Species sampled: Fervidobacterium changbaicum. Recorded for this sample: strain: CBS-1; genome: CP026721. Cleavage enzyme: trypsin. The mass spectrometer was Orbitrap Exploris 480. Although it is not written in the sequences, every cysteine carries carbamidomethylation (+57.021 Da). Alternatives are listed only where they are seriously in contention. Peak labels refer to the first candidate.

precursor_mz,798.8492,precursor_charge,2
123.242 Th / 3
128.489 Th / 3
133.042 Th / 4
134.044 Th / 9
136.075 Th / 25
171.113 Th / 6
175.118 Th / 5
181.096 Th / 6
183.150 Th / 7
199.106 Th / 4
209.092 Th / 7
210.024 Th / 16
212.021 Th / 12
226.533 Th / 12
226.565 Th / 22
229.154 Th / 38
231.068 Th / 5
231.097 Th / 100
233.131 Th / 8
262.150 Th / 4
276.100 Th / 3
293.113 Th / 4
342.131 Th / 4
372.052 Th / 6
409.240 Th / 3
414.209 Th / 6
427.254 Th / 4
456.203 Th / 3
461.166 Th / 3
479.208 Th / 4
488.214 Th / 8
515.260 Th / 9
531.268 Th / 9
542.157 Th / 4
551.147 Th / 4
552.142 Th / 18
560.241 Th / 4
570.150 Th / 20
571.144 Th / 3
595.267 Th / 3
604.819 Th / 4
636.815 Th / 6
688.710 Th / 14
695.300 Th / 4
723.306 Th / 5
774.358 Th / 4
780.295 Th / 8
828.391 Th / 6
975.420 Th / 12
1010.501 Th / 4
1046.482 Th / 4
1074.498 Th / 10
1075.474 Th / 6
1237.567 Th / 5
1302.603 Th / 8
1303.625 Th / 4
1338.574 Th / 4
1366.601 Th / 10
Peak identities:
- 134.044: y1
- 136.075: imm Y
- 231.097: y2
- 342.131: y3-H2O
- 414.209: b3
- 461.166: int(PSEM[Oxidation])
- 479.208: b8-H2O++
- 488.214: b8++
- 515.260: b4
- 560.241: int(PSEM[Oxidation]V)
- 828.391: b7
- 975.420: b8
- 1074.498: b9
- 1237.567: b10
- 1302.603: b11-CH4SO
- 1366.601: b11
Best match: YIHTPSEM[Oxidation]VYEPD, 99%
Chemical formula: C71H101N15O25S
Monoisotopic mass: 1595.6814 Da
Share of listed intensity explained: 42%
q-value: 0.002
Protein's organism: Fervidobacterium changbaicum
Order not shown by the fragments: Y1-H3, P5-E7